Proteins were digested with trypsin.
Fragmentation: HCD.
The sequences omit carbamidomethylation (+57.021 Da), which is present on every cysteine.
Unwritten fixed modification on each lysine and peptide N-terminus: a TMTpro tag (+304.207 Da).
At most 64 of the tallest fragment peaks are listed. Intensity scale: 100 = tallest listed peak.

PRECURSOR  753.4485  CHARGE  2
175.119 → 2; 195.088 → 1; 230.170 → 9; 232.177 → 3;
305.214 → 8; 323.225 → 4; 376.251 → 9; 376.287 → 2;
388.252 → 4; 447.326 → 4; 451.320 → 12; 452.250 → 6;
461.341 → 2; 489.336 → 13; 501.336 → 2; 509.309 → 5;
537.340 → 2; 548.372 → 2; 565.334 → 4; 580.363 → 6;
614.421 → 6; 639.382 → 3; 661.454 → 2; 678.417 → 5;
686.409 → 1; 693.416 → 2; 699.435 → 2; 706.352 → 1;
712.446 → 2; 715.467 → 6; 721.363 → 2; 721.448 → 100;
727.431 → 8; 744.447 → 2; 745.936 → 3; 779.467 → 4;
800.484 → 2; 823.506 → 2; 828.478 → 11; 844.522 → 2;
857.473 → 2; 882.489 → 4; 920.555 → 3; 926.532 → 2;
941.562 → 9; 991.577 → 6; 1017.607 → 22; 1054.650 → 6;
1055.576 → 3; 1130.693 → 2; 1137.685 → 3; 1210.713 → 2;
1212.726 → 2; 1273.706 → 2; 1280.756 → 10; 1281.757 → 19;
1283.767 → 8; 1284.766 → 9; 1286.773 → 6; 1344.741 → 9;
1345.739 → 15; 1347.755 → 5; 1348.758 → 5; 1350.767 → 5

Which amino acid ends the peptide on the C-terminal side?
Lysine, K.

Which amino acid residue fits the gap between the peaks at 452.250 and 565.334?
Gap: 113.084 | Match: leucine or isoleucine (L/I) | Residue mass: 113.084

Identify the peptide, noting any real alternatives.
M[Oxidation]ILTFEK
Confidence: 99%
Next best: n/a

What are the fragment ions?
{"451.320": "y1", "580.363": "y2", "727.431": "y3", "828.478": "y4", "941.562": "y5", "1054.650": "y6", "452.250": "b1", "565.334": "b2", "678.417": "b3", "779.467": "b4", "926.532": "b5", "1055.576": "b6", "501.336": "b2-64", "614.421": "b3-64", "715.467": "b4-64", "991.577": "b6-64", "537.340": "a2", "721.448": "parent-64^2", "744.447": "parent-18^2", "305.214": "tag ion"}

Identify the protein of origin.
Beta-catenin-like protein 1 (Ctnnbl1, Q9CWL8), residues 85 to 91.

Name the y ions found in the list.
y1, y2, y3, y4, y5 and y6.

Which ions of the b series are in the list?
b1, b2, b3, b4, b5 and b6.

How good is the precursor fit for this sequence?
Computed m/z 753.4483, giving +0.3 ppm error.